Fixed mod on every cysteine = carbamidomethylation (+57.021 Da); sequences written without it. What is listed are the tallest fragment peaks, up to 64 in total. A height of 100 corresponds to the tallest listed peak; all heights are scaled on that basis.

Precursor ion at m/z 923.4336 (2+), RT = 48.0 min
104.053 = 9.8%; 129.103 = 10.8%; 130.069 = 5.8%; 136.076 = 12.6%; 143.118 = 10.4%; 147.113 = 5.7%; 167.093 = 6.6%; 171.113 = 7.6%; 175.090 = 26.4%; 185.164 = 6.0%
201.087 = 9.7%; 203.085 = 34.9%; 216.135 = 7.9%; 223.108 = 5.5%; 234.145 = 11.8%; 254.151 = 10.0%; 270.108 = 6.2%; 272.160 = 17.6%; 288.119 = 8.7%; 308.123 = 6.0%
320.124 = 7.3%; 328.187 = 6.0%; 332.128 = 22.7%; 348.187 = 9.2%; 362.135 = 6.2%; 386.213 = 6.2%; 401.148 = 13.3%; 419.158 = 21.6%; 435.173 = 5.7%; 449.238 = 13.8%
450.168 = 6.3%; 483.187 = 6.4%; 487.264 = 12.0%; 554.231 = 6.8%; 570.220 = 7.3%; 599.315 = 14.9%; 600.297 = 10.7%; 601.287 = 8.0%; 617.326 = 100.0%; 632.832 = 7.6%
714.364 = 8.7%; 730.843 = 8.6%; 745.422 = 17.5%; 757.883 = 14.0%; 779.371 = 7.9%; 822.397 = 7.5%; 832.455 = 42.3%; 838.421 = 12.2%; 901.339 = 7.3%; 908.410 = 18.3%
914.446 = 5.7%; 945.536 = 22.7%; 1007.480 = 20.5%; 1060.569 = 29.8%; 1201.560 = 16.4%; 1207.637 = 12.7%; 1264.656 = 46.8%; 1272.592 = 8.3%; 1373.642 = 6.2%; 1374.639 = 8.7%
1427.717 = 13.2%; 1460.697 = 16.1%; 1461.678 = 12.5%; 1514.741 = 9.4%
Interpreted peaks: y6 at 617.326, y12 at 1264.656, y8 at 832.455, b2 at 203.085, y10 at 1060.569, a2 at 175.090, b3 at 332.128, y9 at 945.536, b4 at 419.158, y7 at 745.422, y6-H2O at 599.315, y14++ at 757.883, y4 at 449.238, b4-H2O at 401.148, y13 at 1427.717, y11 at 1207.637, Imm-Y at 136.076, y2 at 234.145, y1-H2O at 129.103, y6-NH3 at 600.297, Imm-M at 104.053, int. AE at 201.087, y14 at 1514.741, y3 at 348.187, y13++ at 714.364, int. AES at 288.119, y2-H2O at 216.135, y12++ at 632.832, y15++ at 822.397, int. GFD at 320.124, b8 at 901.339, int. YGFD at 483.187, int. AES-H2O at 270.108, int. SYG at 308.123, y1 at 147.113
What it could be:
  MAESYGFDISKPATNSK	99%
Chemical formula: C80H124N20O28S
Intensity explained: 69%
Bond coverage: 14 of 16
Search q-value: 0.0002
From protein: Formate acetyltransferase (plfB, Q189V5)
Residues: 225-241
Taxon: Clostridioides difficile
Precursor neutral mass: 1844.853 Da
Order not fixed by the main ion series: M1-A2, P12-A13

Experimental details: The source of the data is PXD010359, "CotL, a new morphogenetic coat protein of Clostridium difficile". Sampled organism(s): Clostridioides difficile 630. Recorded for this sample: strain: 630; material: spores; extract: total spore proteins, urea 8 M. Digested with trypsin. How were the spectra acquired? On Q Exactive HF, using HCD.